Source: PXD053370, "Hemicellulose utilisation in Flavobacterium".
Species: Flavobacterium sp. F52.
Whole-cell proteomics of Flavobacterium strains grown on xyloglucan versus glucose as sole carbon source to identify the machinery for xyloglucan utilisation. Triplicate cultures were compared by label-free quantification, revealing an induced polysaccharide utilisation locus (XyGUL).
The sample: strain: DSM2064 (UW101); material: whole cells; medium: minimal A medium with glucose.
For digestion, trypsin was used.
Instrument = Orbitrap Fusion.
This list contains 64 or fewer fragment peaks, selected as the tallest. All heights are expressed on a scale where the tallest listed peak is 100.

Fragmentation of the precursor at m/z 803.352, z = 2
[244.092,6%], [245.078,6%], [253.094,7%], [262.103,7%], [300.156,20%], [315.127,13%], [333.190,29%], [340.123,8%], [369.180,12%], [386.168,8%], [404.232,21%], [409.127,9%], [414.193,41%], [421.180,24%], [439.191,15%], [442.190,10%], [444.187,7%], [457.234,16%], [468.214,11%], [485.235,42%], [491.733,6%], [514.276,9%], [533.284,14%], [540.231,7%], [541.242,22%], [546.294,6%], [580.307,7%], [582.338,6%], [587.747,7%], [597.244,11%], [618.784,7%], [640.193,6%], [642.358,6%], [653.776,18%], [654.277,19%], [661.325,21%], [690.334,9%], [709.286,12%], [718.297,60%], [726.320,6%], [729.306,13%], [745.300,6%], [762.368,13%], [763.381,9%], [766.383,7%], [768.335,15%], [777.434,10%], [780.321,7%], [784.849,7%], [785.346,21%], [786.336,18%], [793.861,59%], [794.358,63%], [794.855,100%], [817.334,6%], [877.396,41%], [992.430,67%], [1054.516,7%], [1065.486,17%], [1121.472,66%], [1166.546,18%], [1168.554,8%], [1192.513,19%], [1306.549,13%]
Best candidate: AVENAEDDTEQAWK (prob. 99%)
Molecular formula: C67H100N18O28
Theoretical neutral mass: 1604.6954 Da
Explained intensity: 62%
Backbone bonds with an ion: 10 of 13
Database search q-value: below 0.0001
Precursor neutral mass: 1604.689 Da
Residues whose order the peaks leave open: A1-V2, E10-Q11, W13-K14
Marked peaks: 244.092 (internal EN) | 300.156 (b3+) | 315.127 (internal ENA) | 333.190 (y2+) | 404.232 (y3+) | 414.193 (b4+) | 468.214 (b5-NH3+) | 485.235 (b5+) | 514.276 (y4-H2O+) | 587.747 (y10-H2O++) | 597.244 (b6-NH3+) | 653.776 (y11++) | 654.277 (y11++ iso1) | 661.325 (y5+) | 709.286 (y12-H2O++) | 718.297 (y12++) | 729.306 (b7+) | 762.368 (y6+) | 794.358 (p-H2O++) | 794.855 (p-NH3++) | 877.396 (y7+) | 992.430 (y8+) | 1121.472 (y9+) | 1192.513 (y10+) | 1306.549 (y11+)